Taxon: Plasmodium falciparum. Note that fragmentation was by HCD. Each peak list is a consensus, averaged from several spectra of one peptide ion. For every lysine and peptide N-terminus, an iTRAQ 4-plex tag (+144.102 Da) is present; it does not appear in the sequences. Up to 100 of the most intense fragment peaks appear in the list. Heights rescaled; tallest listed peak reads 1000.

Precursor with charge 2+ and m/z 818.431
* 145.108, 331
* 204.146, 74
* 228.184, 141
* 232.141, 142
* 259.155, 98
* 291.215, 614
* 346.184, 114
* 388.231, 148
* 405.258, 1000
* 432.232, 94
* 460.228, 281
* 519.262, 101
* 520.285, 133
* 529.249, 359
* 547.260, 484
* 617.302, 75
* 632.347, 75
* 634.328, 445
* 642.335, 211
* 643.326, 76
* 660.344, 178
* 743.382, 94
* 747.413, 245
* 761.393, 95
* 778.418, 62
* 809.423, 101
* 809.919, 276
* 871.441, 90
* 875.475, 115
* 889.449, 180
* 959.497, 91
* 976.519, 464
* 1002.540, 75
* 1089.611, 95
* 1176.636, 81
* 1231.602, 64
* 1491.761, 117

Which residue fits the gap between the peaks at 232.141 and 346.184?
They sit 114.043 apart, and that matches asparagine (N) (residue mass 114.043).

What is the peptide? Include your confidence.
{"SNNSITQINDNK": "99%"}

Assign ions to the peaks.
y2 = 405.258, y1 = 291.215, b4 = 547.260, y7 = 976.519, y4 = 634.328, b4-H2O = 529.249, tag ion = 145.108, b3 = 460.228, prec-NH3++ = 809.919, y5 = 747.413, b5-H2O = 642.335, b7 = 889.449, b5 = 660.344, y2-NH3 = 388.231, b1 = 232.141, y3 = 520.285, y6 = 875.475, b2 = 346.184, a4 = 519.262, prec-H2O++ = 809.423, b6 = 761.393, y8 = 1089.611, b6-H2O = 743.382, a3 = 432.232, y7-NH3 = 959.497, b7-H2O = 871.441, y9 = 1176.636, y4-NH3 = 617.302, b8 = 1002.540, a5 = 632.347, a1 = 204.146, b10 = 1231.602

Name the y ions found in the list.
y1, y2, y3, y4, y5, y6, y7, y8 and y9.

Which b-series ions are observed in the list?
b1, b2, b3, b4, b5, b6, b7, b8 and b10.

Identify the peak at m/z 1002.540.
The peak at m/z 1002.540 comes from b8, that is, the first 8 residues (SNNSITQI), charge 1+.